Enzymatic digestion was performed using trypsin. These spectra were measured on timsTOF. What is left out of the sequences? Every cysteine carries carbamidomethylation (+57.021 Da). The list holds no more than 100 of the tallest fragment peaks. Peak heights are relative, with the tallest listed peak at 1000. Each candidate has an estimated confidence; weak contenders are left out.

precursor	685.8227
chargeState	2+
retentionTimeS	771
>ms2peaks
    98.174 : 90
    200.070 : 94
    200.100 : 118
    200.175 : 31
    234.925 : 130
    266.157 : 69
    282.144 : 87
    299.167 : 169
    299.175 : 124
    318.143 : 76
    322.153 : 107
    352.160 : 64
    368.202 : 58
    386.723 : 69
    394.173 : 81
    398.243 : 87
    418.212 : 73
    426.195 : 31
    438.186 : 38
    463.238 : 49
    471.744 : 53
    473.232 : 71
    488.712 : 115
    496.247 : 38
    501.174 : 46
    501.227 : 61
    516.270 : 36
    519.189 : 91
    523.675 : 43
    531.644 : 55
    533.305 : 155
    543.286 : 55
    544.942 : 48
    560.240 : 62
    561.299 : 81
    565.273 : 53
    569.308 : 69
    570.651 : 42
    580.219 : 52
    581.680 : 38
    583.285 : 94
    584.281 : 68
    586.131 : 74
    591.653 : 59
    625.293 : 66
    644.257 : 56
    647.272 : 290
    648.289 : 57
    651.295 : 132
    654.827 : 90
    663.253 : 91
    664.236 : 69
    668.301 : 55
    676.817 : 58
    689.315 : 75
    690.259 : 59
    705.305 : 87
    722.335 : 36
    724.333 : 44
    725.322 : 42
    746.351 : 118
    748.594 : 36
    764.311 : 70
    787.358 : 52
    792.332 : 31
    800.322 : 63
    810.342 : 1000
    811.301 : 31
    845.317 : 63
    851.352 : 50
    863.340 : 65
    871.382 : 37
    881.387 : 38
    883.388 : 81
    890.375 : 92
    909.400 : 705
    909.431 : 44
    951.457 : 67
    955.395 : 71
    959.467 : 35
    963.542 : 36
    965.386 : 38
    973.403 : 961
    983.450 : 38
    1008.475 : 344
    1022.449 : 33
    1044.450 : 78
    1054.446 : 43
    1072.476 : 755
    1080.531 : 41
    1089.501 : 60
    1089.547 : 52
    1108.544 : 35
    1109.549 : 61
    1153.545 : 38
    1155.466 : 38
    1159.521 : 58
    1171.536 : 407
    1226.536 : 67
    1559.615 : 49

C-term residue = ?
K, that is, lysine.

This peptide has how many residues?
Residue count: 11.

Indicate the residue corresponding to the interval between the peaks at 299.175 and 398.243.
Here the gap is 99.068, a match for valine (V) with its residue mass of 99.068.

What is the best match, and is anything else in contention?
* AQVVYYSEM[+15.9949]HK: high, 99%

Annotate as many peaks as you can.
560.240: y4 | 647.272: y5 +S | 810.342: y6 +Y | 973.403: y7 +Y | 1072.476: y8 +V | 1171.536: y9 +V | 200.100: b2 +AQ | 299.175: b3 +V | 398.243: b4 +V | 561.299: b5 +Y | 266.157: y2-H2O | 496.247: y4-CH4SO | 792.332: y6-H2O | 909.400: y7-CH4SO | 955.395: y7-H2O | 1008.475: y8-CH4SO | 1054.446: y8-H2O | 1153.545: y9-H2O | 282.144: b3-NH3 | 543.286: b5-H2O | 533.305: a5 | 676.817: parent-H2O++ | 501.174: int(SEM[+15.9949]H)

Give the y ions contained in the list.
y4, y5, y6, y7, y8 and y9.

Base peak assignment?
The peak at m/z 810.342 is the ion y6, which here means the last 6 residues (YSEMHK), charge 1+.

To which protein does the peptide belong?
Bridging integrator 3 (BIN3, Q08DY1), residues 204 to 214.

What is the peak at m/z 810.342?
The annotation at m/z 810.342 is y6, which stands for the last 6 residues (YSEMHK), charge 1+.